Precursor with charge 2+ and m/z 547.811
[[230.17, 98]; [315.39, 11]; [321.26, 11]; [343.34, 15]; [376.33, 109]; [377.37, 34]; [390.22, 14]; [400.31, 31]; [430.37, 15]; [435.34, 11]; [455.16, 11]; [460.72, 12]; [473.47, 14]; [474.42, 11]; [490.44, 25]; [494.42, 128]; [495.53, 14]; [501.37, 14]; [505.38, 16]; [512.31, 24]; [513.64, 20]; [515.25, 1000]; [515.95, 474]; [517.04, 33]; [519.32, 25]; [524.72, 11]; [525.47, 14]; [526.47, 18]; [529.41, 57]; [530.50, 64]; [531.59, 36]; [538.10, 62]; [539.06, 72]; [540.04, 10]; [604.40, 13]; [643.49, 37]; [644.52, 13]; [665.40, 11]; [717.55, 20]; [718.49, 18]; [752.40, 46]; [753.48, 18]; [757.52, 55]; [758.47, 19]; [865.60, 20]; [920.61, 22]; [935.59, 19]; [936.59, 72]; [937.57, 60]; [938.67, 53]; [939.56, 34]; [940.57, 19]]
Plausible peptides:
1. [TMT6plex]-LSNVNYR | probable, 95%
Monoisotopic mass: 1093.6083 Da
Intensity explained: 9%
Backbone bonds with an ion: 4 of 6
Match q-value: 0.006
Neutral mass: 1093.607 Da
Stretches of unproven order: S2-V4
Matched peaks:
539.06	prec-H2O++
643.49	b4
644.52	b4 iso1
752.40	y6
753.48	y6 iso1
757.52	b5
758.47	b5 iso1
920.61	b6

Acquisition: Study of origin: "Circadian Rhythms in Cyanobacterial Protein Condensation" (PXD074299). The sample derives from Synechococcus elongatus PCC 7942 = FACHB-805. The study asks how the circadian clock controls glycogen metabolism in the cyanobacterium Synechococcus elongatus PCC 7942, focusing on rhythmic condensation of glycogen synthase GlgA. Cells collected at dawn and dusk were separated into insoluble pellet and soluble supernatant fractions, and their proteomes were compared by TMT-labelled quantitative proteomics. Sample conditions: strain: PCC 7942; time: dusk; extract: insoluble pellet fraction. Proteolysis: trypsin. Tandem mass spectra were obtained on Orbitrap Fusion Lumos by means of CID fragmentation. Fragment m/z values are accurate only to about 0.5.